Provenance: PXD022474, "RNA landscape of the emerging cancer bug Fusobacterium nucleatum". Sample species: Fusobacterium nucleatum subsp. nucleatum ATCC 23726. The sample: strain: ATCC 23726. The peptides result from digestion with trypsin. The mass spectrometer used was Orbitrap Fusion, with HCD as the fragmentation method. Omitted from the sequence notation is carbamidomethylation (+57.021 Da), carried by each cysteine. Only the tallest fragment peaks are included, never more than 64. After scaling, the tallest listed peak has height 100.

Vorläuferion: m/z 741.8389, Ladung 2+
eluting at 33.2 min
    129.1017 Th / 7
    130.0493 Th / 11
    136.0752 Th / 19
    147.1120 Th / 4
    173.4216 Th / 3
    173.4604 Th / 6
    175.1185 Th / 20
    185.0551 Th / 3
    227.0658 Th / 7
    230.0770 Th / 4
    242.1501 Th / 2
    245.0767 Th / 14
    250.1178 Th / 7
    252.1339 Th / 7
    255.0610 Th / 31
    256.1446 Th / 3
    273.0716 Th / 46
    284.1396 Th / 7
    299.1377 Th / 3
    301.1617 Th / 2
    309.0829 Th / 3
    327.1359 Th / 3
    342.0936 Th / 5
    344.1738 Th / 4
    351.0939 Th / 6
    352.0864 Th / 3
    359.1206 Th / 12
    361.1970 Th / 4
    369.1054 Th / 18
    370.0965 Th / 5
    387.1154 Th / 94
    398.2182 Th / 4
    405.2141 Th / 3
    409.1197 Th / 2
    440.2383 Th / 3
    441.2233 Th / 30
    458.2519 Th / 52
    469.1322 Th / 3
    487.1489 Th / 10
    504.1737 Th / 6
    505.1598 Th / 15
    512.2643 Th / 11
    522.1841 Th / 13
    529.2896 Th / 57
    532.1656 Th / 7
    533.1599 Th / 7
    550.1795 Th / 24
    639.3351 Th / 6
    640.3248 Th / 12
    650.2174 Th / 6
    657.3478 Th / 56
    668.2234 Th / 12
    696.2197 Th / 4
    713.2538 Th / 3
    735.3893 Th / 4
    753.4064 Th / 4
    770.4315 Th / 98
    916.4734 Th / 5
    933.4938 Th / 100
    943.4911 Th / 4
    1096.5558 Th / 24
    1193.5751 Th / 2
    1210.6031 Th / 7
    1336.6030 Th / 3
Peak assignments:
y1 +R	175.12
y2 +W	361.20
y3 +P	458.25
y4 +A	529.29
y5 +Q	657.35
y6 +L	770.43
y7 +Y	933.49
y8 +Y	1096.56
y9 +N	1210.60
b2 +(+42.01)-DD	273.07
b3 +N	387.12
b4 +Y	550.18
y2-NH3	344.17
y3-H2O	440.24
y3-NH3	441.22
y4-NH3	512.26
y5-NH3	640.32
y6-NH3	753.41
y7-NH3	916.47
y9-NH3	1193.58
b2-H2O	255.06
b3-H2O	369.11
b4-H2O	532.17
b5-NH3	696.22
a1	130.05
a2	245.08
a3	359.12
a4	522.18
internal DN	230.08
internal LQ	242.15
internal PW-CO	256.14
internal PW	284.14
internal YY-CO	299.14
internal YY	327.14
internal YLQ	405.21
Imm-Y	136.08
Ranking:
- (+42.01)-DDNYYLQAPWR [0.55]
- none of these [0.45]
Observed mass: 1481.663 Da